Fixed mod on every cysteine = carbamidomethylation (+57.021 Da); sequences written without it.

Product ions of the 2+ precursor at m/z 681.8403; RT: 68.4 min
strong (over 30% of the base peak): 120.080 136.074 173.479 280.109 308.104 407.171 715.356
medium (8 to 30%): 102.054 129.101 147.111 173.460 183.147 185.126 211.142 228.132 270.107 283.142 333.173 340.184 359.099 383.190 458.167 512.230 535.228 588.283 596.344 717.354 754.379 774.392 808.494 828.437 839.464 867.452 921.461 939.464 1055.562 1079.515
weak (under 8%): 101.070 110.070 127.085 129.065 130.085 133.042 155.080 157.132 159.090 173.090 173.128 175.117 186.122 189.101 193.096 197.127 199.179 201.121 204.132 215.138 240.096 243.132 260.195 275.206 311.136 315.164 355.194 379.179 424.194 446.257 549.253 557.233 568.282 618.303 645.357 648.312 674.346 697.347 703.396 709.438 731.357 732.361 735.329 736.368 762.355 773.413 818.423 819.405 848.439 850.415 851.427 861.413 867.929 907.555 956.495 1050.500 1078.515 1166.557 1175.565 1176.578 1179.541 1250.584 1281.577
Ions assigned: 147.111 (y1+); 204.132 (y2+); 333.173 (y3+); 446.257 (y4+); 618.303 (y6+); 715.356 (y7+); 828.437 (y8+); 956.495 (y9+); 1055.562 (y10+); 308.104 (b2+); 407.171 (b3+); 535.228 (b4+); 648.312 (b5+); 129.101 (y1-H2O+); 130.085 (y1-NH3+); 186.122 (y2-H2O+); 315.164 (y3-H2O+); 697.347 (y7-H2O+); 939.464 (y9-NH3+); 133.042 (a1+); 280.109 (a2+); 379.179 (a3+); 270.107 (PGD internal); 383.190 (IPGD internal); 512.230 (PGDIE internal); 101.070 (immonium Q); 102.054 (immonium E); 120.080 (immonium F)
Candidate: CFVQIPGDIEGK
Chance of being right: 99%
Calculated mass: 1361.6649 Da; Intensity explained: 45%; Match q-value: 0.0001; Neutral mass: 1361.666 Da; Stretches of unproven order: C1-F2, G7-D8

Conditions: The sample derives from Labeo rohita. The sample: material: intestine tissue; treatment: vehicle (PBS injection); time: 48 hours post infection. The sample was digested using trypsin. Measured on Orbitrap Fusion (HCD).